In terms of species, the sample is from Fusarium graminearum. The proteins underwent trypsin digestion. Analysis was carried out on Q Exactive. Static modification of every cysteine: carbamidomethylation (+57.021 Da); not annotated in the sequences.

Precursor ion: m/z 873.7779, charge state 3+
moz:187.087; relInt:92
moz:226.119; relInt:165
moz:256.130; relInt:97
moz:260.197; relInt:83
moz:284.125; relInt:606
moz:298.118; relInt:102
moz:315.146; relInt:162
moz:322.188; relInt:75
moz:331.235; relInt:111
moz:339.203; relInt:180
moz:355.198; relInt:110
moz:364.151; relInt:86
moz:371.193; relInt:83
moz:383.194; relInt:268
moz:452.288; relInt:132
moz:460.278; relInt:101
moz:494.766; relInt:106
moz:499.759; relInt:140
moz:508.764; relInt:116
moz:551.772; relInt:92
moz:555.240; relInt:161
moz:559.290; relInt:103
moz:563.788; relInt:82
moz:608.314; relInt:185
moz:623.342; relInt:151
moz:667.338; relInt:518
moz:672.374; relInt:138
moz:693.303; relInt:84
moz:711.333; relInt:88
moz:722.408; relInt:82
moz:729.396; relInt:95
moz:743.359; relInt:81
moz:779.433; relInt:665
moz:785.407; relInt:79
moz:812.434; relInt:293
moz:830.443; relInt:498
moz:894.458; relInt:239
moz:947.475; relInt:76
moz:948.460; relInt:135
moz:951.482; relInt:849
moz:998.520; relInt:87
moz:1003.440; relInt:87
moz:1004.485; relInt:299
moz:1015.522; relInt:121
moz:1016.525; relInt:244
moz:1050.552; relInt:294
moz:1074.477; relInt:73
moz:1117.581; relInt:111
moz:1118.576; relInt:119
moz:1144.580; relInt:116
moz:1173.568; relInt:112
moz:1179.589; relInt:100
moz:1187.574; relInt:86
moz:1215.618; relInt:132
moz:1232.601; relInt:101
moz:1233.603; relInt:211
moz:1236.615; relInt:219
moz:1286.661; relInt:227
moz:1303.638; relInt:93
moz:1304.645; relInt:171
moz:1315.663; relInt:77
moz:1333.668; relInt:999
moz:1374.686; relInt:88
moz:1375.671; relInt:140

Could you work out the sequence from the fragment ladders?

The precursor's neutral mass is 2618.312 Da, given m/z 873.7779 and charge 3+.

Reading from the C-terminal end, the y series starts at water plus a proton (19.018):
y2 260.197: +241.179 = a gap that fits K + L/I (order open)
y3 331.235: +71.038 = A
y4 460.278: +129.043 = E
y5 623.342: +163.064 = Y
y6 722.408: +99.066 = V
y7 779.433: +57.025 = G
y8 894.458: +115.025 = a mass that would fit D
y9 951.482: +57.024 = G
y10 1050.552: +99.070 = V
y11 1179.589: +129.037 = E
y12 1236.615: +57.026 = G
y13 1333.668: +97.053 = P
Going from the last y ion to the whole peptide (MH+): 1285.65 = an unread stretch

Series: b; read from: N-terminus; start: a proton (1.007):
b 339.203: +338.196 = an unread stretch
b 452.288: +113.085 = L/I
b 672.374: +220.086 = a gap that fits G + Y (order open)
b 729.396: +57.022 = G
b 830.443: +101.047 = T
b 1016.525: +186.082 = W
b 1144.580: +128.055 = Q
b 1215.618: +71.038 = A
b 1286.661: +71.043 = A

That gives [338.196]L[220.086]GTWQAAPGEVG[115.025]GVYEA[241.179]; these steps do not settle the rest. L = Leu or Ile.

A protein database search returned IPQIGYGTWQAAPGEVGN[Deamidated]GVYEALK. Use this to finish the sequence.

IPQ weighs 338.195, for the gap of 338.196.
GY weighs 220.085, for the gap of 220.086.
N[Deamidated] weighs 115.027, for the gap of 115.025.
LK weighs 241.179, for the gap of 241.179.
The whole peptide comes to 2618.302 Da, against 2618.312 measured.

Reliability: confident, 98%
Peak identities: 226.12 internal PQ; 260.20 y2; 284.13 internal PGE; 315.15 internal WQ; 331.24 y3; 339.20 b3; 364.15 internal YEA; 383.19 internal PGEV; 452.29 b4; 460.28 y4; 555.24 internal PGEVGN[Deamidated]; 559.29 internal PQIGY; 623.34 y5; 667.34 y13++; 672.37 b6; 722.41 y6; 729.40 b7; 779.43 y7; 812.43 b8-H2O; 830.44 b8; 894.46 y8; 951.48 y9; 998.52 b9-H2O; 1016.53 b9; 1050.55 y10; 1144.58 b10; 1179.59 y11; 1215.62 b11; 1236.62 y12; 1286.66 b12; 1315.66 y13-H2O; 1333.67 y13